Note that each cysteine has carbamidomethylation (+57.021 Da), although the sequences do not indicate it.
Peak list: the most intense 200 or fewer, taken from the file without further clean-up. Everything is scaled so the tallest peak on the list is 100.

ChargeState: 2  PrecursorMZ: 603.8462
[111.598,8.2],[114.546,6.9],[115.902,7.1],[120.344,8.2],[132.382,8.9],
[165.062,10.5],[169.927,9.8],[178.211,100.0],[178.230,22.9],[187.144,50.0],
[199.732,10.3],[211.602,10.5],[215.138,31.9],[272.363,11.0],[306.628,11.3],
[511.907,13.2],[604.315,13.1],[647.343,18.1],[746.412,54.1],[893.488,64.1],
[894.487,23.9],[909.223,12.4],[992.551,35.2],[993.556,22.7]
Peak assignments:
647.343	y4
746.412	y5
893.488	y6
992.551	y7
215.138	b2
187.144	a2
894.487	y6 13C
993.556	y7 13C
Interpretation: TIVFVETK[GG]R
Certainty: confident
Precursor mass error: +0.8 ppm; From protein: Probable ATP-dependent RNA helicase DDX5 (DDX5, P17844); Protein positions: 344-352; Taxon: Homo sapiens

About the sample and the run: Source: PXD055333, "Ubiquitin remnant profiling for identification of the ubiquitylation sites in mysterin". Organism of origin: Homo sapiens. Experimental condition: strain: HEK293T; material: cells; genotype: mysterin ATPase mutant (K2426A/K2775A) overexpression; extract: K-ε-GG ubiquitin remnant peptide enrichment. Proteolytic enzyme: trypsin. Instrument: Orbitrap Fusion Lumos; fragmentation: HCD.